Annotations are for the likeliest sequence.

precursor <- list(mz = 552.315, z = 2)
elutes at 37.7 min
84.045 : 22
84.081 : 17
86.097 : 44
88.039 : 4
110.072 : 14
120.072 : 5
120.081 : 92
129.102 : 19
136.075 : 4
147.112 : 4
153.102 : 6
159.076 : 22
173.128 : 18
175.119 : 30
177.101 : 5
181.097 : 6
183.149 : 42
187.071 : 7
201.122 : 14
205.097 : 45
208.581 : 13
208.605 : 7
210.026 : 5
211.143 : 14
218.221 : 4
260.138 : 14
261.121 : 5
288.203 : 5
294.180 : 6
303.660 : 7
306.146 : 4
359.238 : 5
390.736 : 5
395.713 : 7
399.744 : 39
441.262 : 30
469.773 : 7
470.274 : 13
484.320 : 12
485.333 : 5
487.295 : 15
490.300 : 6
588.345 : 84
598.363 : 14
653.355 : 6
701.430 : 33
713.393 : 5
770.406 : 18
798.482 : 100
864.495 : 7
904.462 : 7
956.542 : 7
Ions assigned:
175.119 y(1)
288.203 y(2)
359.238 y(3)
487.295 y(4)
588.345 y(5)
701.430 y(6)
798.482 y(7)
399.744 y(7)(2+)
956.542 y(9)
205.097 b(2)
306.146 b(3)
470.274 y(4)-NH3
390.736 y(7)-H2O(2+)
441.262 y(8)-H2O(2+)
469.773 y(9)-H2O(2+)
177.101 a(2)
159.076 internal GT
183.149 internal PI-CO
211.143 internal PI
84.045 Imm-Q-NH3
86.097 Imm-L/I
120.081 Imm-F
Sequence: FGTPITQALR
Reliability: almost certain
Mods: none
Formula: C50H82N14O14
Calculated mass: 1102.6135 Da
Measured neutral mass: 1102.615 Da

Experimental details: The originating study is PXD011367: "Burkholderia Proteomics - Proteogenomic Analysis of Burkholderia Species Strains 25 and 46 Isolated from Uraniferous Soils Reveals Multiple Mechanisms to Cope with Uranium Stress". The sample originates from Burkholderia sp. H5.7(2011). The sample: strain: SRS-46; genome: SAMN08567954; material: cells; treatment: untreated (no uranium); dose: 0 µM uranium; time: 1 day; medium: 4 M medium with 0.04% yeast extract. The peptides result from digestion with trypsin. Which instrument? Q Exactive.